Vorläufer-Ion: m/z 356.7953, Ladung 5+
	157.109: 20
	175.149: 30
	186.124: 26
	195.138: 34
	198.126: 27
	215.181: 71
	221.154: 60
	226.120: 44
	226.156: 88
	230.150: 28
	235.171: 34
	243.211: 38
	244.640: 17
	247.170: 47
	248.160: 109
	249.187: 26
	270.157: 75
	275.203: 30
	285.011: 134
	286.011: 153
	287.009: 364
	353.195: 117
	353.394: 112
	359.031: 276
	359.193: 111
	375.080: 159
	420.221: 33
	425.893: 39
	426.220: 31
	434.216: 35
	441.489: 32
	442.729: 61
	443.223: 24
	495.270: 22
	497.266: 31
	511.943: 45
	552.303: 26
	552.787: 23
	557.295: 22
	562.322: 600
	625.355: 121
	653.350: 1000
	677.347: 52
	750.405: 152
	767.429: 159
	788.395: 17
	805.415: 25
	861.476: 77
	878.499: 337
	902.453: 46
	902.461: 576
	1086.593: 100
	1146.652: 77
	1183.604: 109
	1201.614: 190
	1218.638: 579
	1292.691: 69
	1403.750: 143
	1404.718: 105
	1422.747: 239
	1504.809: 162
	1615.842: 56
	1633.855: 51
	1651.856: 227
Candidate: RRPENPKPQDGKETK (99%)
PTMs: none | Formula: C74H126N26O25 | Calculated monoisotopic mass: 1778.9387 Da | Matched intensity: 63% | Bonds covered: 12 of 14 | Order taken from the database: P3-E4
Fragment ions: 157.109: b2 2+; 186.124: internal GK; 198.126: internal PQ-CO; 226.120: internal PQ; 226.156: internal PK; 230.150: y2-H2O; 244.640: y4-NH3 2+; 248.160: y2; 270.157: b4 2+; 353.195: p-H2O 5+; 353.394: p-NH3 5+; 359.193: y3-H2O; 425.893: b11 3+; 442.729: y8-H2O 2+; 443.223: y8-NH3 2+; 552.303: b9 2+; 562.322: y5; 625.355: a5; 653.350: b5; 677.347: y6; 750.405: b6; 805.415: y7; 861.476: b7-NH3; 878.499: b7; 902.461: y8; 1086.593: b9-NH3; 1201.614: b10-NH3; 1218.638: b10; 1403.750: b12; 1615.842: b14-H2O; 1633.855: b14

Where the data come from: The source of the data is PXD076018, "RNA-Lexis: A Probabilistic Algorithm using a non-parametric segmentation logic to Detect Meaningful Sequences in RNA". The sample was taken from Homo sapiens. Digested with trypsin. Mass spectrometer: Orbitrap Exploris 480. Fragment m/z values are singly charged equivalents where a charge could be assigned, and as recorded otherwise.